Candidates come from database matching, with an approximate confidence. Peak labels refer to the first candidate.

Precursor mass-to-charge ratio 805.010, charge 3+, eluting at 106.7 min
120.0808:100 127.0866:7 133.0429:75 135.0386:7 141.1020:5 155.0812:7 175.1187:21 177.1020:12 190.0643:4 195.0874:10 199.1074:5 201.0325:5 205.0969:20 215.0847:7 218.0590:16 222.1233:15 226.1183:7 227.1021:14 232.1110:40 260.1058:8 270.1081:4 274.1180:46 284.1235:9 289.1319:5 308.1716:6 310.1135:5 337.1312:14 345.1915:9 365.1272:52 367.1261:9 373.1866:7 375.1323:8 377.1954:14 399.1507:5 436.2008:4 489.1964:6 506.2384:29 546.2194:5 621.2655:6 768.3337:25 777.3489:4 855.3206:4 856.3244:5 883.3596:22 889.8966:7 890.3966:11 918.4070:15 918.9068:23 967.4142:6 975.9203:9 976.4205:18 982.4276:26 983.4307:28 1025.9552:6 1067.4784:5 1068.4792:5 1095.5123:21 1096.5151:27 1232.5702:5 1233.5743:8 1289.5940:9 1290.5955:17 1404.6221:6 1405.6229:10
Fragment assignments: imm F = 120.0808, internal-GP-CO = 127.0866, imm C(cam) = 133.0429, internal-GP = 155.0812, y1 = 175.1187, a2 = 177.1020, internal-GC[Carbamidomethyl]-CO = 190.0643, internal-GH = 195.0874, internal-PE-CO = 199.1074, b2 = 205.0969, internal-GC[Carbamidomethyl] = 218.0590, internal-PE = 227.1021, internal-C[Carbamidomethyl]V-CO = 232.1110, internal-C[Carbamidomethyl]V = 260.1058, internal-DGP = 270.1081, internal-GPE = 284.1235, y2-NH3 = 289.1319, internal-GHL = 308.1716, internal-DGH = 310.1135, a3 = 337.1312, b3 = 365.1272, internal-C[Carbamidomethyl]VD = 375.1323, y3 = 377.1954, internal-DGPE = 399.1507, internal-PEFD = 489.1964, y4 = 506.2384, internal-PEFDG = 546.2194, y5 = 621.2655, y6 = 768.3337, y7 = 883.3596, y8 = 982.4276, y8 M+1 = 983.4307, y9 = 1095.5123, y9 M+1 = 1096.5151, y10 = 1232.5702, y10 M+1 = 1233.5743, y11 = 1289.5940, y12 = 1404.6221, y12 M+1 = 1405.6229
Candidate: FGC[Carbamidomethyl]VDGPEFDGHLVDFDEAMR
How sure: secure, 99%
Modifications: carbamidomethylation on C3
Formula: C105H149N27O35S2
Monoisotopic mass: 2412.0151 Da
Cleavages seen: 13 of 20
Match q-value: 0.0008
Order not fixed by the main ion series: F1-G2, V4-F9, A19-M20

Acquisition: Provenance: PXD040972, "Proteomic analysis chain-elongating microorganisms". Recorded for this sample: organism: Clostridium kluyveri-dominated enrichment culture; material: cell pellet; medium: mineral medium. Proteins were proteolysed with trypsin. Which instrument and fragmentation? Q Exactive and HCD.